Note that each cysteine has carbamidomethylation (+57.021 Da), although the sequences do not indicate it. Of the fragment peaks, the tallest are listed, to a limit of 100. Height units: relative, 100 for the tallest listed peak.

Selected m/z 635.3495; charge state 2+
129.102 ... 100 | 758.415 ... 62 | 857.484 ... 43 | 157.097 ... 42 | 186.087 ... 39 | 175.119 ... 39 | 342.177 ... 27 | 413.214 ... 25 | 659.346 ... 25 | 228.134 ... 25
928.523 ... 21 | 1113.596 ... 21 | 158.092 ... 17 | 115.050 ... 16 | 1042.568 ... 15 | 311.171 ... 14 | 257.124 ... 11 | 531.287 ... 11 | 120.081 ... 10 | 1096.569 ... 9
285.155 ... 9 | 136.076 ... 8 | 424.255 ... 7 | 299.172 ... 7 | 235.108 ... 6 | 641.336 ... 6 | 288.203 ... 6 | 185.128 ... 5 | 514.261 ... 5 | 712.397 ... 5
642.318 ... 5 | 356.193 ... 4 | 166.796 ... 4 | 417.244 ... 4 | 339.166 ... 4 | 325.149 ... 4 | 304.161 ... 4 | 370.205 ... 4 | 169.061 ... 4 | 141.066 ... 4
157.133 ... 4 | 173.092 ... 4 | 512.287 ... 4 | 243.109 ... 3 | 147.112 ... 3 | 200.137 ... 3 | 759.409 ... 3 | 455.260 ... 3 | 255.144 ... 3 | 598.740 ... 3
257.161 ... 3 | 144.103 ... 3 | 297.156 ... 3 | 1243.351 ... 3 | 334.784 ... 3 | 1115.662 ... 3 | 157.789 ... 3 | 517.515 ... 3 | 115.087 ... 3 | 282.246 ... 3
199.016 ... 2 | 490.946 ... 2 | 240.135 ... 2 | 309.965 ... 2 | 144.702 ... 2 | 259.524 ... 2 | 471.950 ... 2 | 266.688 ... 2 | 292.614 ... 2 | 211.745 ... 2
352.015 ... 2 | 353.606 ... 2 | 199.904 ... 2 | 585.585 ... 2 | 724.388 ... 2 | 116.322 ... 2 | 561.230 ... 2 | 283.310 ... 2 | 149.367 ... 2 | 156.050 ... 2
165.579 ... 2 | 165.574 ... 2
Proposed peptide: [Carbamyl]-IANAVVQNLER (confidence 99%)
Modified residues: carbamylation on the N-terminus; Molecular formula: C53H92N18O18; Calculated monoisotopic mass: 1268.6837 Da; Error: +0.6 ppm; Matched intensity: 75%; Source protein: Serine/threonine-protein phosphatase 6 regulatory subunit 2 (PPP6R2, O75170); Order not shown by the fragments: none
Ions assigned:
a1: 129.102
b1: 157.097
y1-17: 158.092
y1: 175.119
internal-AN: 186.087
a2: 200.137
b2: 228.134
internal-QN: 243.109
internal-ANA: 257.124
internal-NAV: 285.155
y2: 304.161
b3-17: 325.149
b3: 342.177
internal-QNL: 356.193
b4: 413.214
y3: 417.244
internal-VQNL: 455.260
b5: 512.287
y4-17: 514.261
y4: 531.287
y5-18: 641.336
y5-17: 642.318
y5: 659.346
y6: 758.415
y7: 857.484
y8: 928.523
y9: 1042.568
y10-17: 1096.569
y10: 1113.596

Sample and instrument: The sample is from Homo sapiens. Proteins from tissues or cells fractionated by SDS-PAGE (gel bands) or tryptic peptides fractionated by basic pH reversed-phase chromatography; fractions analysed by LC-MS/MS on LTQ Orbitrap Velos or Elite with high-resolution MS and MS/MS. Recorded for this sample: clinical group: histologically normal; time: adult; material: CD4+ T cells; extract: basic reversed-phase peptide fractionation; method: basic reversed-phase fractionation, LTQ Orbitrap Velos; fraction: 11. enzyme=trypsin. The fragmentation method was HCD.